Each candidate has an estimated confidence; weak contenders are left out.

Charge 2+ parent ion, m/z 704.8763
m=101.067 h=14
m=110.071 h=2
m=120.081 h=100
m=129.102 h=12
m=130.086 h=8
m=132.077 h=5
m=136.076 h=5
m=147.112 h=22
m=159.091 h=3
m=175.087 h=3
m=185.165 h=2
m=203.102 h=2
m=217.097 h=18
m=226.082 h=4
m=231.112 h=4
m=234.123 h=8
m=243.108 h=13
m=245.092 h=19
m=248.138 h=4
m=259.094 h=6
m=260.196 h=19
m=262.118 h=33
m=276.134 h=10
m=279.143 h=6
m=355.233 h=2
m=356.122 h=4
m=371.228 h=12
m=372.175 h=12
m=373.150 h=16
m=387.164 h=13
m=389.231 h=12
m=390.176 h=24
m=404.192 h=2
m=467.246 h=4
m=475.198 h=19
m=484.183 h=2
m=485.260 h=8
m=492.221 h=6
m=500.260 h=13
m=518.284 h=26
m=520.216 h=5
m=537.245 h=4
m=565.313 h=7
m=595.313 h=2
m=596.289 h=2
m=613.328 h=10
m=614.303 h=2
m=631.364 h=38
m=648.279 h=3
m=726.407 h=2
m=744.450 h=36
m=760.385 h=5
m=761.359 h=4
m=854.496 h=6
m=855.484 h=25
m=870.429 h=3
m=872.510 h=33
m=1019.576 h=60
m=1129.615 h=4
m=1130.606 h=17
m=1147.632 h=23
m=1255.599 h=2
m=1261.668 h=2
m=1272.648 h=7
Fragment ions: 147.112 = y_1; 260.196 = y_2; 518.284 = y_4; 631.364 = y_5; 744.450 = y_6; 872.510 = y_7; 1019.576 = y_8; 1147.632 = y_9; 1261.668 = y_10; 262.118 = b_2; 390.176 = b_3; 537.245 = b_4; 129.102 = y_1-H2O; 130.086 = y_1-NH3; 371.228 = y_3-H2O; 854.496 = y_7-H2O; 855.484 = y_7-NH3; 1129.615 = y_9-H2O; 1130.606 = y_9-NH3; 565.313 = y_9-H2O(2+); 245.092 = b_2-NH3; 373.150 = b_3-NH3; 520.216 = b_4-NH3; 648.279 = b_5-NH3; 761.359 = b_6-NH3; 234.123 = a_2; 243.108 = int NQ; 248.138 = int QF-CO; 259.094 = int EE; 276.134 = int QF; 355.233 = int QLL; 372.175 = int LEE; 404.192 = int QFQ; 485.260 = int LLEE; 120.081 = imm F
Peptide matches:
#1 FNQFQLLEEIK	99%
PTMs: none
Theoretical neutral mass: 1407.7398 Da
Explained intensity: 78%
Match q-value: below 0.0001
Order taken from the database: none

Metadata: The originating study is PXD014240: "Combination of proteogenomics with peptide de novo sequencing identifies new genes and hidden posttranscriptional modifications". The sample was taken from Sordaria macrospora. The sample: strain: R19027 (wild type); genotype: wild type; genome: PRJNA391581; material: mycelium; time: 7 days; medium: BMM liquid medium; method: trypsin digestion, pH 8. Enzyme: trypsin.